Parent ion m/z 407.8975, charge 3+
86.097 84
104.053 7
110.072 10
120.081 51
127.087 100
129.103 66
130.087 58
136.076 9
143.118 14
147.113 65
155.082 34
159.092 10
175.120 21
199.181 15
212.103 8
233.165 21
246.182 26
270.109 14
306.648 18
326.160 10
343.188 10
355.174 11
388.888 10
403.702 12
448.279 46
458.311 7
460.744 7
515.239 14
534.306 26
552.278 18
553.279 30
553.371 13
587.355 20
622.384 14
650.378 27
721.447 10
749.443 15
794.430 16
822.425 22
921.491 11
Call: GPGDWRPPIVK
Probability: 0.99
Precursor mass error: +3.3 ppm; Intensity explained: 60%; Cleavages seen: 7 of 10; Species: Streptomyces peucetius; Neutral mass: 1220.671 Da; Order taken from the database: W5-R6, P7-I9
Annotation: {"147.113": "y1", "246.182": "y2", "553.371": "y5", "448.279": "y7^2", "534.306": "y9^2", "388.888": "y10^3", "155.082": "b2", "212.103": "b3", "129.103": "y1-H2O", "130.087": "y1-NH3", "127.087": "a2", "270.109": "PGD internal", "343.188": "WR internal", "515.239": "GDWR internal", "86.097": "Imm-L/I", "159.092": "Imm-W"}

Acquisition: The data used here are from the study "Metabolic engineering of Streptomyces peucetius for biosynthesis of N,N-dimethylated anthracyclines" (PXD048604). The specimen is from Streptomyces peucetius subsp. caesius. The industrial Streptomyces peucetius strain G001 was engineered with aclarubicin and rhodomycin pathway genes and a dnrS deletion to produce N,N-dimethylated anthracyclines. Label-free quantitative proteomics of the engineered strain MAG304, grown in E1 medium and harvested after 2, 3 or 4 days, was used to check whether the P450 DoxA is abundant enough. Digest: trypsin. Tandem mass spectra were obtained on Q Exactive HF by means of HCD fragmentation.